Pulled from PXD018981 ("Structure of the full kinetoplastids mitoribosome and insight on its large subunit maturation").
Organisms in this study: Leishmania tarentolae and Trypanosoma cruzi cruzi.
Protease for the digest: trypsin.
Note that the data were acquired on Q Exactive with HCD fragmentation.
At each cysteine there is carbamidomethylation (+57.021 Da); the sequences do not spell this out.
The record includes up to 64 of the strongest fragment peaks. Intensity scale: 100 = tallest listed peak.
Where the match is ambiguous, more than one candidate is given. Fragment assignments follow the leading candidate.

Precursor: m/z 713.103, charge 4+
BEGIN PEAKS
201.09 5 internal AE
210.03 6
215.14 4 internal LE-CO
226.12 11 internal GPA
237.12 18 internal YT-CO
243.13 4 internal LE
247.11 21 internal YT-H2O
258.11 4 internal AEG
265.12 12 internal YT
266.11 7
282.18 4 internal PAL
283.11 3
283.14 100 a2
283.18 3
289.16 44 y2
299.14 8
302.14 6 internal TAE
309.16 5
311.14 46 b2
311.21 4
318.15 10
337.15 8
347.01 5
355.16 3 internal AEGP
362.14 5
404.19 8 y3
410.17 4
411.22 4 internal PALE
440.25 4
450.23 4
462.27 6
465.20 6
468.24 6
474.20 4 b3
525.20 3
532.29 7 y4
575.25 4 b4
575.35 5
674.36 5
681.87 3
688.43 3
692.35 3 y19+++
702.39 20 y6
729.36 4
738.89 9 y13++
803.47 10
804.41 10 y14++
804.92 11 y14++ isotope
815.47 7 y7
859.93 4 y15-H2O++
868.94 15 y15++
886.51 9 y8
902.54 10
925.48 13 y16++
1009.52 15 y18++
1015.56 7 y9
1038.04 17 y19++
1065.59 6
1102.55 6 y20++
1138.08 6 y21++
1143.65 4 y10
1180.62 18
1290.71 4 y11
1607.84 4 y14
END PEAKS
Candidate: FYYTAEGPALEMGEFKEALGLKDNR
Confidence: secure
Elemental formula: C129H193N31O40S
Theoretical neutral mass: 2848.3742 Da
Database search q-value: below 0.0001
Source protein: Uncharacterized protein (LtaPh_1912651, A0A640KEC3)
Location: 862-886